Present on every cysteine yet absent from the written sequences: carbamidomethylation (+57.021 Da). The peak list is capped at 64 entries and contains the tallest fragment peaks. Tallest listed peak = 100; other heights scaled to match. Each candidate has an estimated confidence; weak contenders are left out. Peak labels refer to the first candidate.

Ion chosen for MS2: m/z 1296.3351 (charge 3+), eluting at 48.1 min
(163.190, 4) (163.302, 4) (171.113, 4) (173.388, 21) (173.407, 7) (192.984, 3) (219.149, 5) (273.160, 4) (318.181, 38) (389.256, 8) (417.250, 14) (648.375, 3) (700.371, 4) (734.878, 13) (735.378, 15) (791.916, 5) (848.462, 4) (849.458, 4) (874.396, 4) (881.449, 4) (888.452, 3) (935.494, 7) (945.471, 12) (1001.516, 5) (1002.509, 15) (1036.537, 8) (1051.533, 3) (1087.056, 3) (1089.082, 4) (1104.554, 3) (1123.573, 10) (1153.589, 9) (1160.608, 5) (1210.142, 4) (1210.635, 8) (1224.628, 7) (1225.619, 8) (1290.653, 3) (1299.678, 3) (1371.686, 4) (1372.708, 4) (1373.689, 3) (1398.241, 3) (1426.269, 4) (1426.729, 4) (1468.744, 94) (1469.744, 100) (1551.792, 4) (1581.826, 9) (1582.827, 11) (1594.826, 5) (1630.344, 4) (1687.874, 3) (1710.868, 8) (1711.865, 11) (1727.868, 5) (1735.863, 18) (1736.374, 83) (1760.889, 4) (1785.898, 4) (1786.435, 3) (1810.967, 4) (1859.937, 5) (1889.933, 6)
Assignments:
ion	m/z
y(27)++	1469.744
y(13)	1468.744
b(3)	318.181
y(32)++	1735.863
y(13)++ 13C	735.378
b(4)	417.250
y(13)++	734.878
y(15) 13C	1711.865
y(14) 13C	1582.827
y(10)	1123.573
b(22)++	1153.589
y(14)	1581.826
y(15)	1710.868
a(4)	389.256
y(9)	1036.537
b(23)++ 13C	1210.635
y(11)	1224.628
y(8)	935.494
y(29)++	1594.826
y(30)++	1630.344
y(26)++	1426.269
y(12)	1371.686
b(17)-NH3++	849.458
b(2)	171.113
b(21)++	1089.082
y(7)	848.462
b(14)-H2O++	700.371
b(23)++	1210.142
y(23)++	1299.678
y(19)++	1087.056
y(5)	648.375
b(26)-H2O++	1373.689
precursor-NH3+++	1290.653
ID: AVFVPNASYSGPVKPSLSQ(+0.98)FVELPFTSTSAEFNVLR
Match probability: 0.90
Molecular formula: C180H272N42O54 | Monoisotopic mass: 3885.9829 Da | Precursor mass error: +0.1 ppm | Bonds covered: 19 of 35

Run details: The sample was obtained from Ferrimicrobium acidiphilum DSM 19497. Sample details: run type: fraction series; strain: DSM 19497; material: cells; fraction: basic reverse phase fraction 05. Enzymatic digestion was performed using trypsin. MS instrument: Orbitrap Fusion | fragmentation: HCD.